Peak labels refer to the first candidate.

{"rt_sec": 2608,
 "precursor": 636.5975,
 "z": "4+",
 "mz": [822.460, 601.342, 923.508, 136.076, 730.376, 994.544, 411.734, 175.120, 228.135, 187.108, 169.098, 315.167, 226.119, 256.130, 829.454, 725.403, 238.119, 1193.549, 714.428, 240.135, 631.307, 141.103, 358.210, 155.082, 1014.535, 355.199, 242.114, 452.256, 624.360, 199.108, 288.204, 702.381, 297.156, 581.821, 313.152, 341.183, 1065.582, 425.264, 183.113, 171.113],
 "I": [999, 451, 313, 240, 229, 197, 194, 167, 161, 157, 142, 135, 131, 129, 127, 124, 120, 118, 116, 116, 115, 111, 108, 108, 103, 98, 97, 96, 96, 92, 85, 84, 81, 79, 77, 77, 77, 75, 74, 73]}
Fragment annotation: 175.120: y1 +R | 288.204: y2 +L | 425.264: y3 +H | 624.360: y5 +AQ | 725.403: y6 +T | 822.460: y7 +P | 411.734: y7++ | 923.508: y8 +T | 994.544: y9 +A | 1065.582: y10 +A | 581.821: y11++ +P | 829.454: y26+++ | 228.135: b3 +GAV | 315.167: b4 +S | 297.156: b4-H2O | 141.103: int PA-CO | 155.082: int PG | 169.098: int PA | 171.113: int AV | 187.108: int VS | 199.108: int TP | 226.119: int GPA | 238.119: int PGT-H2O | 240.135: int PAA | 242.114: int SPG | 256.130: int PGT | 313.152: int SGPA | 341.183: int VSPG | 355.199: int AVSP
Putative peptide: GAVSPGTLTPTGVVSGPAATPTAQHLR
Est. probability: 99%
Modifications: none | Theoretical neutral mass: 2542.3503 Da | Error: +4.1 ppm | Explained intensity: 72% | Bonds covered: 13 of 26 | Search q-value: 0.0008 | Taxon: Homo sapiens | Neutral mass: 2542.361 Da | Termini: one end was not made by the enzyme

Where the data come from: The sample was obtained from Homo sapiens. Experimental condition: strain: HEK293T; material: cells; genotype: Flag-YAP with HA-TAK1 overexpression; extract: anti-Flag immunoprecipitate (YAP). Peptides were produced with trypsin as the protease. Instrument = LTQ Orbitrap Elite; fragmentation = HCD.